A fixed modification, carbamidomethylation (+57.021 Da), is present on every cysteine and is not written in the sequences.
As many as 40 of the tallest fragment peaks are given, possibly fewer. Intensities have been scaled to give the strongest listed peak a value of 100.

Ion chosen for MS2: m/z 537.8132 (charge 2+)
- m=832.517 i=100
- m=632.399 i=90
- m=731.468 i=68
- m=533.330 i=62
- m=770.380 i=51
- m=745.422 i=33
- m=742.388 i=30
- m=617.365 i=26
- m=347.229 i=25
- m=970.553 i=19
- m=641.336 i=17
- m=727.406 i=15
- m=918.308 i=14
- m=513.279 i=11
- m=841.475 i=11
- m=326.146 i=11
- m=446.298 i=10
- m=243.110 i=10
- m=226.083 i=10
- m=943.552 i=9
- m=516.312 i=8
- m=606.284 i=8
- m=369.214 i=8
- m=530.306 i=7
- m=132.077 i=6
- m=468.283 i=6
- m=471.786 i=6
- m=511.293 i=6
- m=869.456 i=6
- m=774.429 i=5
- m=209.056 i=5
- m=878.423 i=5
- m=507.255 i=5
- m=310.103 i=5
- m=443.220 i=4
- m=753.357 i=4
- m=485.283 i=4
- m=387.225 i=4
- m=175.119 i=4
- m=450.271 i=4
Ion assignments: 347.229 y3 +SLK, 446.298 y4 +V, 533.330 y5 +S, 632.399 y6 +V, 731.468 y7 +V, 832.517 y8 +T, 243.110 b2 +NQ, 943.552 y9-NH3, 471.786 y9-H2O²⁺, 226.083 b2-NH3, 326.146 b3-H2O, 387.225 internal TVVS
Leading candidate: NQTVVSVSLK 0.99
Modifications: none
Formula: C46H83N13O16
Matched intensity: 55%
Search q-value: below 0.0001
Observed mass: 1073.612 Da
Order taken from the database: N1-Q2, S8-K10
Further peaks fit a co-eluting peptide: LRDGAQEVQTVIER [z=3] - 175.119 y1, 513.279 b5, 516.312 y4, 617.365 y5, 641.336 b6, 745.422 y6, 770.380 b7

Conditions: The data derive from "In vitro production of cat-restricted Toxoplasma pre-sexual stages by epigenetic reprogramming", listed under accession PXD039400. Species in the dataset: Homo sapiens and Toxoplasma gondii RH. The study tests whether the transcription factors AP2XII-1 and AP2XI-2 repress merozoite genes in Toxoplasma tachyzoites. Human fibroblasts were infected with an RH strain in which both factors carry auxin-inducible degrons. The cells were treated with indole-3-acetic acid for 24, 32 or 48 h or mock-treated, and whole-proteome changes were measured in three biological replicates per condition. Sample details: strain: RH AP2XII-1 mAID / AP2XI-2 mAID; material: infected human foreskin fibroblast cells; genotype: AP2XII-1 and AP2XI-2 conditional double knockdown (auxin-inducible degron); treatment: indole-3-acetic acid (AP2 depletion); time: 48 h; medium: DMEM with 10% fetal bovine serum. Protease: trypsin. Instrument = Q Exactive HF.